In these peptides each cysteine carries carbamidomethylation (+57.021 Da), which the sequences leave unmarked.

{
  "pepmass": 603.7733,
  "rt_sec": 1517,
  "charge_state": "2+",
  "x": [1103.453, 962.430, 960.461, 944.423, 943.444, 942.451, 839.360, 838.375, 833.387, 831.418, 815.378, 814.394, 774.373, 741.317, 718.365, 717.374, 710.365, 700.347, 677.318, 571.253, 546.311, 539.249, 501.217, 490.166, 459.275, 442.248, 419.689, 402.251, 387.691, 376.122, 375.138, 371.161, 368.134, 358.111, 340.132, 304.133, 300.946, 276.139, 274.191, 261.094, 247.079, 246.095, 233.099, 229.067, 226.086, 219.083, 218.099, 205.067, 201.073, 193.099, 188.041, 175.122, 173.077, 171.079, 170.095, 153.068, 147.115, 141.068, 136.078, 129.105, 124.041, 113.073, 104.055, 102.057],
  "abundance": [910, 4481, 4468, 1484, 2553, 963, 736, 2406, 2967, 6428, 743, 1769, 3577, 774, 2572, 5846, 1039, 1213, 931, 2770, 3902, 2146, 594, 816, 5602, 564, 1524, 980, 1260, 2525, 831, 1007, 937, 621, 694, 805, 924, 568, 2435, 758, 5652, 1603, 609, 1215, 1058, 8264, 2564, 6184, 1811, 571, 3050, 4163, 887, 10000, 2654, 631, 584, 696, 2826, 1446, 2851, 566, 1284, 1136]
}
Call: N(deam)MENNGSGQVR
Certainty: very likely
Modifications: deamidation on N1
Molecular formula: C45H75N17O20S
Monoisotopic mass: 1205.5095 Da
Precursor error: +18.7 ppm
Cleavages seen: 8 of 10
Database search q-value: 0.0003
Source protein: Large ribosomal subunit assembly factor BipA (typA, A0A1D2L7H3)
Species: Brochothrix thermosphacta
Fragment assignments: 219.083: a2+; 831.418: y8+; 717.374: y7+; 247.079: b2+; 459.275: y4+; 960.461: y9+; 175.122: y1+; 546.311: y5+; 943.444: y9-NH3+; 376.122: b3+; 274.191: y2+; 814.394: y8-NH3+; 104.055: Imm-M; 229.067: b2-H2O+; 700.347: y7-NH3+; 102.057: Imm-E; 402.251: y3+; 942.451: y9-H2O+; 375.138: MEN internal; 490.166: b4+; 358.111: b3-H2O+; 442.248: y4-NH3+

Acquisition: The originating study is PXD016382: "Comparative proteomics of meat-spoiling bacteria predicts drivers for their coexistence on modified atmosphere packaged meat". Conditions of this sample: material: bacterial cells; medium: meat simulation medium; time: exponential growth phase. Proteins were cut into peptides with trypsin. The peptide ions were fragmented by HCD; the mass spectrometer was Q Exactive HF-X.